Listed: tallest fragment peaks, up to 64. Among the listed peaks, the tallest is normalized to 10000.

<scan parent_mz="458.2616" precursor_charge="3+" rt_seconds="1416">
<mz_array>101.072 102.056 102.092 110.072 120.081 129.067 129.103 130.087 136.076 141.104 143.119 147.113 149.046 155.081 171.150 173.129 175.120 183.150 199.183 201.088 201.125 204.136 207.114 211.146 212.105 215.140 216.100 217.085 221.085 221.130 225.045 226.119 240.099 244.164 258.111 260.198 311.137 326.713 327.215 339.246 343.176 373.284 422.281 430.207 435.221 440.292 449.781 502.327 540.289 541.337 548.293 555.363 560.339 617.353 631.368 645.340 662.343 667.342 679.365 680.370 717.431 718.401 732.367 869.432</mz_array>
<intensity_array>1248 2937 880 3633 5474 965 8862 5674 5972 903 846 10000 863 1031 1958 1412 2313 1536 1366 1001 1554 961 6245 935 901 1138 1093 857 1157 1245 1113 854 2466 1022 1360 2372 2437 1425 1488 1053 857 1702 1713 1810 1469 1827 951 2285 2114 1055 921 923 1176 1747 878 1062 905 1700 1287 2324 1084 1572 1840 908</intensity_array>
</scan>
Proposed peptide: KPLTTNTDEILK
Match confidence: high, 99%
Modified residues: none | Formula: C60H105N15O21 | Theoretical neutral mass: 1371.7609 Da | Mass error: +1.5 ppm | Intensity explained: 35% | Backbone bonds with an ion: 9 of 11 | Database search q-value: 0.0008 | Protein: Mitochondrial intermediate peptidase (OCT1, P35999) | Species: Saccharomyces cerevisiae | Measured neutral mass: 1371.763 Da | Residues whose order the peaks leave open: K1-L3
Explained peaks:
m/z 102.056: E immonium
m/z 129.103: y1-H2O
m/z 130.087: y1-NH3
m/z 147.113: y1
m/z 260.198: y2
m/z 339.246: b3
m/z 373.284: y3
m/z 422.281: b4-H2O
m/z 440.292: b4
m/z 502.327: y4
m/z 541.337: b5
m/z 548.293: b10-H2O++
m/z 617.353: y5
m/z 718.401: y6

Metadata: Organism: Saccharomyces cerevisiae. Percoll-gradient purified mitochondria from YPGlyA-grown cells, guanidine lysis, acetone precipitation, tryptic digestion; Evosep One with Orbitrap Exploris 480, DDA positive mode; searches include phosphoadenosine (HKSTY) and phosphorylation variable modifications. The sample: material: mitochondria; genotype: fmp40 deletion; method: Orbitrap Exploris 480, DDA positive mode. Digestion enzyme: trypsin. Fragmentation method: HCD.